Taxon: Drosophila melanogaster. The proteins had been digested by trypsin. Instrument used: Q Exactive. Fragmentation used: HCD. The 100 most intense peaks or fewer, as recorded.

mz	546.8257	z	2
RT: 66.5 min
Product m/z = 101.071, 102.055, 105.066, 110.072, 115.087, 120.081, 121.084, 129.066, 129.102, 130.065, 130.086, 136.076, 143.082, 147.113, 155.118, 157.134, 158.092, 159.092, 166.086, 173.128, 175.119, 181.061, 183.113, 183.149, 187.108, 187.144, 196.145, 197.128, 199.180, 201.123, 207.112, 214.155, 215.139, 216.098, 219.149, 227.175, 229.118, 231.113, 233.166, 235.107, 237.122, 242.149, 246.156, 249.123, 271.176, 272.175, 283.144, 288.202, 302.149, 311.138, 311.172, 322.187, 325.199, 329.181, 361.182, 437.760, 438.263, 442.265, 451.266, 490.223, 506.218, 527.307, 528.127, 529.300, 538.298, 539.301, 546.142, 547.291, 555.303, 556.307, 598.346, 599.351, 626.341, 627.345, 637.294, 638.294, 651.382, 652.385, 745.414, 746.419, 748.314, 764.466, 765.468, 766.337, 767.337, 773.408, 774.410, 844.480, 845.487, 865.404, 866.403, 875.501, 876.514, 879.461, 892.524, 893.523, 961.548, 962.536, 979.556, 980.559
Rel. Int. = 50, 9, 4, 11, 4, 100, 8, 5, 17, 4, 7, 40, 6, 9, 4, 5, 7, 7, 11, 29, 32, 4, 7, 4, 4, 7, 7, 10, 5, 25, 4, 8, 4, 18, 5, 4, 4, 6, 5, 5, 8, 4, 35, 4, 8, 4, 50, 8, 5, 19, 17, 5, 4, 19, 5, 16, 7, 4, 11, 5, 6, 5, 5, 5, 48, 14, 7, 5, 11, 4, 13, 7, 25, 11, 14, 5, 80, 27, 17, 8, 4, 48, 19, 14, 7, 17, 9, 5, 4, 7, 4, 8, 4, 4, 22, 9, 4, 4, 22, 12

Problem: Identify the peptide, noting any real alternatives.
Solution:
#1 LSQILSYLR [99%]

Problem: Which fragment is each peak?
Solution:
Imm-Q	101.071
Imm-Y	136.076
y(1)-NH3	158.092
a(2)	173.128
y(1)	175.119
b(2)-H2O	183.113
b(2)	201.123
y(2)-NH3	271.176
y(2)	288.202
b(3)-H2O	311.172
b(3)	329.181
y(7)-H2O²⁺	437.760
y(7)-H2O²⁺ M+1	438.263
b(4)	442.265
y(3)	451.266
y(4)	538.298
y(4) M+1	539.301
y(5)	651.382
y(5) M+1	652.385
y(6)	764.466
y(6) M+1	765.468
y(7)-NH3	875.501
y(7)	892.524
y(7) M+1	893.523
y(8)-H2O	961.548
y(8)-NH3	962.536
y(8)	979.556
y(8) M+1	980.559

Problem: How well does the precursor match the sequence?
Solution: The calculated m/z is 546.8242, so the error is +2.7 ppm.

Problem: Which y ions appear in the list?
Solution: y1, y2, y3, y4, y5, y6, y7 and y8.

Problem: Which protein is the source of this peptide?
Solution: Beag (beag, Q9VHH8), residues 304 to 312.